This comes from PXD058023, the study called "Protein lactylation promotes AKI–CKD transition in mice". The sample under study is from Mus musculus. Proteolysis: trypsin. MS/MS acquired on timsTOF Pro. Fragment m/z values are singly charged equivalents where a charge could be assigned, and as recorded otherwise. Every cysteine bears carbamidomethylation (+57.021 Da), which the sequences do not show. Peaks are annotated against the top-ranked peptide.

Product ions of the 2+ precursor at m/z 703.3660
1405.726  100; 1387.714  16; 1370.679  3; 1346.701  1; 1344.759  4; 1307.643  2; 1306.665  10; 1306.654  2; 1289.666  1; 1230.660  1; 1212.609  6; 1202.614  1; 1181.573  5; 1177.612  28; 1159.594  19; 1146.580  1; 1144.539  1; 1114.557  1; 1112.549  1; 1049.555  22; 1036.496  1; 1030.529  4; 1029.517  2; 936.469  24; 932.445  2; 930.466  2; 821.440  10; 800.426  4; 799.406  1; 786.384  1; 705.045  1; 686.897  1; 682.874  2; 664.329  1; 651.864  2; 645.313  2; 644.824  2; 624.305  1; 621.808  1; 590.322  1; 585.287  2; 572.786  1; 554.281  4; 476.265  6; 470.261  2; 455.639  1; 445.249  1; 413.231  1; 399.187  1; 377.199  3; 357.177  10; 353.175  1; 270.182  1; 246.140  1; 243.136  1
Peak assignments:
b3 357.177
y3 377.199
int. K[hydroxyisobutyryl]MV 445.249
b4 470.261
y4 476.265
b5 585.287
b10-NH3^2 621.808
y10-H2O^2 644.824
y10-NH3^2 645.313
y6 821.440
b7 930.466
y7 936.469
b8 1029.517
y8 1049.555
b9-H2O 1112.549
y9-H2O 1159.594
y9 1177.612
y10 1306.654
prec 1405.726
First choice: VEQLDK[hydroxyisobutyryl]MVTEK
Est. probability: 0.90
Formula: C60H104N14O22S; Share of listed intensity explained: 73%; Backbone bonds with an ion: 7 of 10; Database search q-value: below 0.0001; Protein: Adenylosuccinate lyase (Adsl, P54822); Protein's organism: Mus musculus; Observed mass: 1404.717 Da